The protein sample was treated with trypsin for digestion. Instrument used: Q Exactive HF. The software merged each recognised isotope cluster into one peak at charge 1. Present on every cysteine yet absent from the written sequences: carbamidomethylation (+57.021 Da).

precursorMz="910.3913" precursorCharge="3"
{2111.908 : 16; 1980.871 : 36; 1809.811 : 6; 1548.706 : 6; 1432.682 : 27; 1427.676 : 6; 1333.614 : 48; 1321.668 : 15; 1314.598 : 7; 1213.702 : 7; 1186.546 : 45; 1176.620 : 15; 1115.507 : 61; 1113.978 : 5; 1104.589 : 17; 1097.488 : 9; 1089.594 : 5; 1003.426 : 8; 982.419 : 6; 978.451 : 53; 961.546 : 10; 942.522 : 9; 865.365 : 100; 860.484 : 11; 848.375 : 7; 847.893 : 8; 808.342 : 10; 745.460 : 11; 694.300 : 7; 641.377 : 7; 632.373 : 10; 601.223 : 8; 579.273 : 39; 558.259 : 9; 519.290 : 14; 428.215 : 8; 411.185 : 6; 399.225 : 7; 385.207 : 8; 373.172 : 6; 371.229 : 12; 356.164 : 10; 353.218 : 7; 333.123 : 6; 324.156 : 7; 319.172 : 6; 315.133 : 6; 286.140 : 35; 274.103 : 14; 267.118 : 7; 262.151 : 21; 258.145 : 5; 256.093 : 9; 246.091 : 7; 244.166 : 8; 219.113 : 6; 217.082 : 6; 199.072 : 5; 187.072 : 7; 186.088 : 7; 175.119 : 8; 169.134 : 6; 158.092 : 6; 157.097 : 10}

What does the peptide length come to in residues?
It has 25 residues.

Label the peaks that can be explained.
y_1 = 175.12 | y_2 = 262.15 | y_5 = 579.27 | y_6 = 694.30 | y_7 = 808.34 | y_8 = 865.37 | y_9 = 978.45 | y_10 = 1115.51 | y_10^2 = 558.26 | y_11 = 1186.55 | y_12 = 1333.61 | y_13 = 1432.68 | y_15^2 = 847.89 | y_16 = 1809.81 | y_18 = 1980.87 | y_19 = 2111.91 | b_2 = 157.10 | b_3 = 286.14 | b_4 = 373.17 | y_1-NH3 = 158.09 | y_10-H2O = 1097.49 | y_18-NH3^2 = 982.42 | b_6-NH3 = 601.22 | a_3 = 258.15 | int(GE) = 187.07 | int(ES-H2O) = 199.07 | int(ES) = 217.08 | int(FA) = 219.11 | int(MN) = 246.09 | int(GES-H2O) = 256.09 | int(GES) = 274.10 | int(SMN) = 333.12

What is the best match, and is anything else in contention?
VGESMNMGNDFDVFAHIGNDTSESR 99%

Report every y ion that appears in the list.
y1, y2, y5, y6, y7, y8, y9, y10, y11, y12, y13, y15, y16, y18 and y19.